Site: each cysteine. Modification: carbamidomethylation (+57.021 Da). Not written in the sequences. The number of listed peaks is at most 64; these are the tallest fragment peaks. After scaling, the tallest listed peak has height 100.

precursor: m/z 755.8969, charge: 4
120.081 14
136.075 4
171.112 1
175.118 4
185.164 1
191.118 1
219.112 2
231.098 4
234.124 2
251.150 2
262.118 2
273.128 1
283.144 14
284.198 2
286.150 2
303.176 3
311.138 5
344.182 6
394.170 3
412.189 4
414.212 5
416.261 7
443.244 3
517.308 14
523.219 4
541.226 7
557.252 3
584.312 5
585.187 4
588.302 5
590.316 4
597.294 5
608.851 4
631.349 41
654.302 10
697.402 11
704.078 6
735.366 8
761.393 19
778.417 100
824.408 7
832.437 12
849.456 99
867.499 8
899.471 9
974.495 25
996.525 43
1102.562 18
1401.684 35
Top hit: FYTELVAVGLLYHLYNQFAFNTLQR
Posterior probability: 0.99
Mods: none
Calculated monoisotopic mass: 3019.5596 Da
Explained intensity: 80%
Cleavages seen: 13 of 24
Annotated peaks: 175.118: y1; 303.176: y2; 416.261: y3; 517.308: y4; 631.349: y5; 778.417: y6; 849.456: y7; 996.525: y8; 1401.684: y11; 311.138: b2; 412.189: b3; 541.226: b4; 824.408: b7; 286.150: y2-NH3; 761.393: y6-NH3; 832.437: y7-NH3; 394.170: b3-H2O; 523.219: b4-H2O; 735.366: b6-H2O; 283.144: a2; 171.112: internal-VA; 191.118: internal-FA-CO; 219.112: internal-FA; 231.098: internal-TE; 234.124: internal-FN-CO; 251.150: internal-HL; 262.118: internal-FN; 284.198: internal-LVA; 344.182: internal-TEL; 414.212: internal-LYH; 120.081: imm F; 136.075: imm Y

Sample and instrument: The specimen is from Polytomella sp. SAG 198.80. Sample conditions: strain: SAG 198.80; material: cells; medium: HBP medium with butyrate (1 gC/L); time: exponential growth phase. The digestion used trypsin. Acquisition instrument: Q Exactive HF.